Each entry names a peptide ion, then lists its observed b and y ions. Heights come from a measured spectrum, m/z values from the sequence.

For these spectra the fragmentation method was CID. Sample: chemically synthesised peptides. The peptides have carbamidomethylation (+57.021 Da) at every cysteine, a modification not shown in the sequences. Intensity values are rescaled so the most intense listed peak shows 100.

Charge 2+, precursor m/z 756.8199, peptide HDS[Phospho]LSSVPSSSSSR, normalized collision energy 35
253.093 5 b2
436.215 2 y4
523.247 1 y5
610.279 1 y6
620.208 2 b5
707.332 100 y7
806.400 9 y8
893.432 6 y9
980.464 8 y10
1093.548 4 y11
1260.547 3 y12

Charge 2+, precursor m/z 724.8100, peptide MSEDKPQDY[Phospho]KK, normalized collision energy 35
219.080 3 b2
275.208 2 y2
348.122 3 b3
429.691 2 y6^2
463.149 44 b4
493.739 28 y7^2
518.237 58 y3
551.252 24 y8^2
591.244 19 b5
615.774 11 y9^2
633.264 16 y4
651.757 14 b10^2
659.290 27 y10^2
688.297 3 b6
761.323 3 y5
816.356 11 b7
858.376 100 y6
931.383 51 b8
986.471 40 y7
1101.498 9 y8
1174.412 11 b9
1302.507 14 b10
1317.572 2 y10

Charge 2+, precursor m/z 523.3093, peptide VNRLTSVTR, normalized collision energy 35
175.119 51 y1
214.119 12 b2
231.637 1 y4^2
242.156 3 b4^2
276.167 10 y2
282.161 1 y5^2
336.195 6 b6^2
370.220 35 b3
375.235 12 y3
385.730 3 b7^2
416.754 28 y7^2
436.253 7 b8^2
462.267 34 y4
473.775 15 y8^2
483.304 19 b4
563.315 74 y5
584.352 15 b5
671.383 16 b6
676.399 100 y6
770.452 51 b7
832.500 4 y7
871.500 50 b8

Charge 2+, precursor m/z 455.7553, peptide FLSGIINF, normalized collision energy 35
166.086 55 y1
261.160 24 b2
280.129 1 y2
393.213 3 y3
405.213 4 b4
518.297 3 b5
563.319 2 y5
650.351 56 y6
745.424 100 b7
763.435 4 y7

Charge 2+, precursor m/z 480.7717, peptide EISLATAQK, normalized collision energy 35
147.113 4 y1
243.134 10 b2
275.171 4 y2
316.192 1 y6^2
330.166 1 b3
346.208 19 y3
359.708 23 y7^2
443.250 2 b4
447.256 82 y4
514.287 3 b5
518.293 100 y5
615.335 1 b6
631.377 12 y6
686.372 1 b7
718.409 45 y7
814.430 2 b8

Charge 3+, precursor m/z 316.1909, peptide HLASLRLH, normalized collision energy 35
156.077 55 y1
205.113 5 b4^2
213.135 1 y3^2
251.150 44 b2
261.655 2 b5^2
269.161 14 y2
269.677 4 y4^2
322.187 2 b3
339.706 97 b6^2
348.711 59 y6^2
396.248 75 b7^2
405.253 100 y7^2
409.219 12 b4
425.262 14 y3
522.303 1 b5
538.346 8 y4
625.378 13 y5

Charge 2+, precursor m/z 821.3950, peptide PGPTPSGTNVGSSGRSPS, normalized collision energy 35
353.182 11 b4
446.236 3 y4
450.235 3 b5
503.257 6 y5
524.755 1 y11^2
537.267 1 b6
590.289 5 y6
596.781 2 y13^2
645.308 63 y14^2
677.321 27 y7
695.336 11 b8
720.347 23 b16^2
734.343 34 y8
744.358 26 y16^2
768.874 7 b17^2
772.869 54 y17^2
809.379 5 b9
833.411 9 y9
908.447 11 b10
947.454 15 y10
1048.502 20 y11
1105.523 9 y12
1192.555 8 y13
1289.608 100 y14
1352.655 2 b15
1390.656 5 y15
1487.708 1 y16
1544.730 3 y17

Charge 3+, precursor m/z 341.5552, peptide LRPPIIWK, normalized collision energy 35
147.113 2 y1
223.642 12 y3^2
232.653 39 b4^2
270.192 9 b2
280.184 2 y4^2
289.195 24 b5^2
328.710 1 y5^2
333.192 31 y2
367.245 11 b3
377.237 17 y6^2
438.776 2 b7^2
446.276 100 y3
455.287 7 y7^2
464.298 3 b4
559.360 4 y4
577.382 14 b5

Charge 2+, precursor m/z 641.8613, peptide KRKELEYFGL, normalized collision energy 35
285.203 2 b2
336.192 5 y3
392.737 2 b6^2
413.298 3 b3
474.269 10 b7^2
499.255 4 y4
542.341 4 b4
547.803 100 b8^2
576.314 40 b9^2
577.814 4 y9^2
655.425 6 b5
784.468 20 b6
947.531 18 b7
998.519 2 y8
1094.599 3 b8

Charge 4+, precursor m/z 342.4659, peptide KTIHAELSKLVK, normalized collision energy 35
147.113 12 y1
180.136 20 y3^2
227.462 6 b6^3
240.650 6 b4^2
244.184 2 y4^2
246.181 13 y2
276.169 1 b5^2
287.700 2 y5^2
296.524 11 y8^3
336.866 3 b9^3
342.210 4 y9^3
344.242 3 y6^2
359.265 22 y3
374.561 6 b10^3
379.905 15 y10^3
397.232 6 b7^2
407.584 48 b11^3
413.587 100 y11^3
440.748 3 b8^2
444.282 34 y8^2
480.293 2 b4
487.360 4 y4
504.795 7 b9^2
512.811 34 y9^2
574.392 3 y5
687.476 3 y6

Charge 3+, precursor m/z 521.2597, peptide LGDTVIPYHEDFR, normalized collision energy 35
171.113 7 b2
286.140 11 b3
322.187 39 y2
352.162 3 y5^2
387.187 10 b4
433.693 1 y6^2
482.220 61 y7^2
486.256 20 b5
538.762 59 y8^2
566.257 2 y4
588.296 45 y9^2
599.340 10 b6
620.796 14 b11^2
638.820 43 y10^2
696.393 100 b7
703.316 2 y5
724.844 78 y12^2
963.432 13 y7

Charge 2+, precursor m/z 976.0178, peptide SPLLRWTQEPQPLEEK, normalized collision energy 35
405.198 3 y3
411.260 1 b4
518.282 1 y4
556.298 1 b9^2
567.361 11 b5
615.335 62 y5
668.854 5 b11^2
717.380 3 b12^2
743.393 1 y6
753.441 7 b6
770.891 3 y12^2
773.922 1 b13^2
827.433 7 y13^2
838.444 8 b14^2
840.446 64 y7
854.488 11 b7
883.975 10 y14^2
902.965 9 b15^2
932.502 7 y15^2
982.547 15 b8
1097.547 2 y9
1111.589 100 b9
1198.595 6 y10
1208.642 5 b10
1336.701 94 b11
1384.674 9 y11
1433.754 1 b12
1540.775 3 y12
1546.838 14 b13
1653.859 1 y13
1675.880 19 b14
1804.923 5 b15

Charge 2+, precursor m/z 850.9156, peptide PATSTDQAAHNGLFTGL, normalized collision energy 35
270.145 12 b3
290.171 13 y3
357.177 7 b4
429.727 3 y8^2
437.239 30 y4
458.225 16 b5
465.246 28 y9^2
490.725 7 b10^2
500.764 4 y10^2
547.747 9 b11^2
550.324 9 y5
573.251 45 b6
576.257 20 b12^2
607.345 13 y6
622.307 11 y12^2
632.799 47 b13^2
672.831 15 y13^2
701.310 93 b7
706.334 60 b14^2
716.347 10 y14^2
721.388 27 y7
756.857 100 b15^2
766.871 21 y15^2
772.347 28 b8
785.368 73 b16^2
802.389 57 y16^2
843.384 3 b9
858.447 18 y8
929.484 39 y9
980.443 41 b10
1000.521 25 y10
1094.486 29 b11
1128.580 33 y11
1151.508 17 b12
1243.607 31 y12
1264.592 94 b13
1344.654 14 y13
1411.660 34 b14
1431.686 14 y14
1532.734 12 y15